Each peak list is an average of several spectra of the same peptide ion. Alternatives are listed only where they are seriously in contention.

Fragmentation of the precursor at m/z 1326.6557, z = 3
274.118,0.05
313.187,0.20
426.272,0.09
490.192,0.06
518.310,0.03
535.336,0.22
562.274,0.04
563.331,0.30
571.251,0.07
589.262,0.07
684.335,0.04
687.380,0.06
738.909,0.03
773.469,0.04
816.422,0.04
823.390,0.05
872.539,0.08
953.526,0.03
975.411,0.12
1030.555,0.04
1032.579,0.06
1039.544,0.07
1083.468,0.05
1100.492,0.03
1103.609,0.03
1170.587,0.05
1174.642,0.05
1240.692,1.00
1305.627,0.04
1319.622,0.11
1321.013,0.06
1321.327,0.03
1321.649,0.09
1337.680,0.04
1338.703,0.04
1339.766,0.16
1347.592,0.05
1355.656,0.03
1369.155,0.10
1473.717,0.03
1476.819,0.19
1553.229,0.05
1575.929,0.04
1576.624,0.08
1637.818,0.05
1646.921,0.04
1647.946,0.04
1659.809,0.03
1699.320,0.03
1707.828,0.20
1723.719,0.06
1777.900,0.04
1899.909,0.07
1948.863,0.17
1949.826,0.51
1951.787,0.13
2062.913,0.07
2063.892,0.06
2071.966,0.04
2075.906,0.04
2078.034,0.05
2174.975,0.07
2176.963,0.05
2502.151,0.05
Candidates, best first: {"AIQLHPLVC(+57.02)AAYN(+0.98)ADFDGDQMAVHVPLTLEAQLEAR": "secure, 99%"}
Molecular formula: C175H273N47O55S2
Monoisotopic mass: 3976.9452 Da
Protein match: DNA-directed RNA polymerase subunit beta' (rpoC, P0A8T7)
Protein positions: 446-481
Species: Escherichia coli
Stretches of unproven order: A1-Q3, Y12-D15, F16-D17, G18-D19, Q20-M21, A22-V23, P26-L27, T28-L29, A31-R36
Annotation: 313.187 is b3; 426.272 is b4; 535.336 is a5; 563.331 is b5; 687.380 is y6; 738.909 is y13++; 773.469 is b7; 816.422 is y7; 872.539 is b8; 953.526 is y17++; 1030.555 is y9; 1032.579 is b9; 1039.544 is y19++; 1103.609 is b10; 1170.587 is y21++; 1174.642 is b11; 1240.692 is y11; 1339.766 is y12; 1473.717 is y27++; 1476.819 is y13; 1646.921 is y15; 1647.946 is y15 M+1; 1659.809 is y30++; 1699.320 is y31-H2O++; 2502.151 is b23

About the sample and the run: Species sampled: Escherichia coli. Spectra were acquired by HCD fragmentation.